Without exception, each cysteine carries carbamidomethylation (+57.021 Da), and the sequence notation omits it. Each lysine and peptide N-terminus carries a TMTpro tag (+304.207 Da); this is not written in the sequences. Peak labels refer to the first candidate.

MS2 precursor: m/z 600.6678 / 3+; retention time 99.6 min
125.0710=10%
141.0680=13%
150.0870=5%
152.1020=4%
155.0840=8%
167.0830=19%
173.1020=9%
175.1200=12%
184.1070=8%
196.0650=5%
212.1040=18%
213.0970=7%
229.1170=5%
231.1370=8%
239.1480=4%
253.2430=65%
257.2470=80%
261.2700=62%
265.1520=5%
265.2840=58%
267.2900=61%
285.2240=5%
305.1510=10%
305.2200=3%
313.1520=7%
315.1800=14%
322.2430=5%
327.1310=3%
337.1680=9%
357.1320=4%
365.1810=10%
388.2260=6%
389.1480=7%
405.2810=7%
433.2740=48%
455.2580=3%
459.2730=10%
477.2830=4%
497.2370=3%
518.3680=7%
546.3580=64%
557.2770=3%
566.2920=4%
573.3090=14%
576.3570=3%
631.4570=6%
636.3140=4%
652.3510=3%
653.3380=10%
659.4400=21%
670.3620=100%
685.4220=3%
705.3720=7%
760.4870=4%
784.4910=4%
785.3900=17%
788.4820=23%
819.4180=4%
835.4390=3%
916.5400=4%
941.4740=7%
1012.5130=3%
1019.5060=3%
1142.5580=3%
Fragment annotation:
  175.1200 y(1)
  388.2260 y(3)
  459.2730 y(4)
  573.3090 y(5)
  670.3620 y(6)
  785.3900 y(7)
  941.4740 y(9)
  1012.5130 y(10)
  433.2740 b(1)
  546.3580 b(2)
  659.4400 b(3)
  788.4820 b(4)
  916.5400 b(6)
  653.3380 y(6)-NH3
  405.2810 a(1)
  518.3680 a(2)
  760.4870 a(4)
  327.1310 int. DPN
Candidate: QLLEAGVDPNAVNR (confidence 99%)
Modifications: only the fixed ones
Calculated monoisotopic mass: 1798.9862 Da
Cleavages seen: 12 of 13
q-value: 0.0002
Protein match: Cyclin dependent kinase inhibitor 2B (LOC113833995, A0A8C2M2W4)
Protein's organism: Cricetulus griseus

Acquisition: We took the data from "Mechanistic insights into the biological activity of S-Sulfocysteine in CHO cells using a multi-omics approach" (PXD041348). The origin of the sample is Cricetulus griseus. Conditions of this sample: run type: fraction series; strain: CHO-K1 GS; material: cells; extract: tryptic peptides, high pH reversed-phase fraction; fraction: fraction 2. Protease used: trypsin. Mass spectrometer used: timsTOF Pro.